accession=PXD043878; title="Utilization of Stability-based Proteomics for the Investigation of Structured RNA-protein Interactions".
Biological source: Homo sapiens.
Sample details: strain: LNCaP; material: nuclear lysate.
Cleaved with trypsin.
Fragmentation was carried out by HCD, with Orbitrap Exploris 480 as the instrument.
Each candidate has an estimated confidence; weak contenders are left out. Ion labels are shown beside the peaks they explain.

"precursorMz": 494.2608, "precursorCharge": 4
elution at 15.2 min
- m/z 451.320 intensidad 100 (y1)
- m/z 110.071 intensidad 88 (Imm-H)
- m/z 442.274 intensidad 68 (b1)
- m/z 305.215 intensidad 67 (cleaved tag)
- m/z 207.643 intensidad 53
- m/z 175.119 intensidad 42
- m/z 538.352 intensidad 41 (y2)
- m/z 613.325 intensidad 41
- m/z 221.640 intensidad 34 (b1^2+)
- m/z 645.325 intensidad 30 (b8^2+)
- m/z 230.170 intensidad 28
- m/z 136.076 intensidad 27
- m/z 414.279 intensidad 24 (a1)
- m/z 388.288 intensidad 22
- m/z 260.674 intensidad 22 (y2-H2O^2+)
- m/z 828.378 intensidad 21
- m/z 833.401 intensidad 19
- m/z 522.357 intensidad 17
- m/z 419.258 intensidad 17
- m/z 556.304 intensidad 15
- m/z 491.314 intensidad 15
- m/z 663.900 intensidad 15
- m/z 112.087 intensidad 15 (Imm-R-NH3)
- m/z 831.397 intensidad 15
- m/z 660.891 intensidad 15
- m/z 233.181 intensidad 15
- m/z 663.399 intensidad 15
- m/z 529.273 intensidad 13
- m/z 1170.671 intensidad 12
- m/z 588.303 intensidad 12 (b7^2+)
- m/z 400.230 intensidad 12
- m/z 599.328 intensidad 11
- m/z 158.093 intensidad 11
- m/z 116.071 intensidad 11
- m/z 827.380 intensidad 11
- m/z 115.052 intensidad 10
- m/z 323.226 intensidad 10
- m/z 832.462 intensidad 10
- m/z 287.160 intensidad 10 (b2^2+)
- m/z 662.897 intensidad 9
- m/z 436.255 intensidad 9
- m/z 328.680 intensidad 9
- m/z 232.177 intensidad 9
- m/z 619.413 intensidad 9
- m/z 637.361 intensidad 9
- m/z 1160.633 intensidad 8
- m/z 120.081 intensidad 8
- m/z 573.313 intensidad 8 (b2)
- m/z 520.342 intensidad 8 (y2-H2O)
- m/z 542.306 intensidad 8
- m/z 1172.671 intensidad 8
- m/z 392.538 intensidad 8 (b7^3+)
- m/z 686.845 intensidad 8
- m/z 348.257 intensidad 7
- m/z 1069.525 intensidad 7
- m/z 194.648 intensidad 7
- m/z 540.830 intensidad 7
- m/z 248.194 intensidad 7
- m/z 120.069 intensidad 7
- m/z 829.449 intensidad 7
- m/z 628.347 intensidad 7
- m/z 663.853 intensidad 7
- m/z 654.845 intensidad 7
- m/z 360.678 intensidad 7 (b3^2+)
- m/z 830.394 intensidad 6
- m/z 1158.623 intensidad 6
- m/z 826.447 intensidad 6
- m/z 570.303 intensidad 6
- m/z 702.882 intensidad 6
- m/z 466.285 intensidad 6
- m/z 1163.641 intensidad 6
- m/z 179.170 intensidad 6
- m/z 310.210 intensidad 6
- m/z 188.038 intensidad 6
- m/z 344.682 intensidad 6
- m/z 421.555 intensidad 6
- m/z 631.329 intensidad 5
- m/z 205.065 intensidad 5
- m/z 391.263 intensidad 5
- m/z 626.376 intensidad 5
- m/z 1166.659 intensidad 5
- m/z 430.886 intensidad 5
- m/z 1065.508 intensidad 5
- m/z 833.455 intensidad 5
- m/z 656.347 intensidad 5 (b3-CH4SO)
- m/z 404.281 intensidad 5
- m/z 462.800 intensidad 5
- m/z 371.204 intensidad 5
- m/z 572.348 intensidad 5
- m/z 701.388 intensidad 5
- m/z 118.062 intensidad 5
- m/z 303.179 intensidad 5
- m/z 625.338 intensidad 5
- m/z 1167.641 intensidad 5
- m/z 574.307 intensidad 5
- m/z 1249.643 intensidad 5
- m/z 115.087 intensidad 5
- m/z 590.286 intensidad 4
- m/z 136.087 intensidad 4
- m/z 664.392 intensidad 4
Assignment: (+304.21)-HMM(+15.99)IRGENM(+15.99)SK(+304.21)
How sure: 0.98
Competing matches: none
Mods: a TMTpro tag on the N-terminus, oxidation on M3, oxidation on M9 and a TMTpro tag on K11 | Formula: C69[13C]14H142N20[15N]4O24S3 | Calculated mass: 1973.0142 Da | Error: -0.1 ppm | Matched intensity: 39% | Species: Homo sapiens | Order not shown by the fragments: I4-E7